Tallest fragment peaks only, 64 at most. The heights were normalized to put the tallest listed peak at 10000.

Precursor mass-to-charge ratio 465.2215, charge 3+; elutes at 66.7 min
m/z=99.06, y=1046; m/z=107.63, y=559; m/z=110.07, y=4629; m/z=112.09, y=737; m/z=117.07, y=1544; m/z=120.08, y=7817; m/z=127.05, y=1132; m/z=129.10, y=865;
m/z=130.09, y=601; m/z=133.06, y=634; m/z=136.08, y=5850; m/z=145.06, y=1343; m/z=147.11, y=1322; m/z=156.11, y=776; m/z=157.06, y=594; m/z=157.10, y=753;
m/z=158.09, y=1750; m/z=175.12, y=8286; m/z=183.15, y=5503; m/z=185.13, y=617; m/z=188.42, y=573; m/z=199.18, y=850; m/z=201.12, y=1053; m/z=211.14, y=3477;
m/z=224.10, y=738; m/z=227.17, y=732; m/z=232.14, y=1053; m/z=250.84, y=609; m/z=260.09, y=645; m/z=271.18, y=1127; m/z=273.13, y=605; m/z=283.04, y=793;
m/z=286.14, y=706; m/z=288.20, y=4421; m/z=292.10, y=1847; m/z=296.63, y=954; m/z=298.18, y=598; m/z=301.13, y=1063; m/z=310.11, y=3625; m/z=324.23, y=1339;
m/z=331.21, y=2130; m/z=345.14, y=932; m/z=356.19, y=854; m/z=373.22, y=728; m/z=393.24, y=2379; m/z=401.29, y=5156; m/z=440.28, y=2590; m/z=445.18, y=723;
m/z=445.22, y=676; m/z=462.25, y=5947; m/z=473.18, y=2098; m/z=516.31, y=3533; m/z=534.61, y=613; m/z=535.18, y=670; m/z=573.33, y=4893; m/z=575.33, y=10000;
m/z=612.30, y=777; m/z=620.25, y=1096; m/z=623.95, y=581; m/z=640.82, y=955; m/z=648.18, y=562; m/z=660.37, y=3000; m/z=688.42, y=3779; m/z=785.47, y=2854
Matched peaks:
175.12 → y1
288.20 → y2
401.29 → y3
516.31 → y4
573.33 → y5
660.37 → y6
310.11 → b3
473.18 → b4
620.25 → b5
158.09 → y1-NH3
271.18 → y2-NH3
292.10 → b3-H2O
145.06 → a2
445.18 → a4
199.18 → LL-CO internal
227.17 → LL internal
260.09 → SGD internal
273.13 → HY-CO internal
286.14 → GDL internal
301.13 → HY internal
110.07 → H immonium
112.09 → R-NH3 immonium
120.08 → F immonium
136.08 → Y immonium
Possible sequences:
#1 GDHYFNSGDLLR [very high]
Chemical formula: C61H88N18O20
Mass error: +0.3 ppm
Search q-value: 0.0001
Source protein: long-chain-fatty-acid--CoA ligase (LOC115579707, A0A671Y3E7)
Residues: 471-482
Measured neutral mass: 1392.643 Da
Residues the ladder does not order: G1-H3

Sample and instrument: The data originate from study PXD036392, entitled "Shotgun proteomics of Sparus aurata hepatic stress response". The sample analysed here came from Sparus aurata. Label-free shotgun proteomics of gilthead seabream liver to characterise the hepatic stress response. Three separate trials (overcrowding, repeated net handling with air exposure, and hypoxia) each compared a control group with a challenged group in triplicate tanks, with two fish sampled per tank. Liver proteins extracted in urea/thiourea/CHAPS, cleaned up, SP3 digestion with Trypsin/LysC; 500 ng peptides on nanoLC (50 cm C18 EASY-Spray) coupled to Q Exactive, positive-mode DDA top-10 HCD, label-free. Experimental condition: material: liver; trial: overcrowding; time: 54 days. The protease used was trypsin. Analysis was carried out on Q Exactive.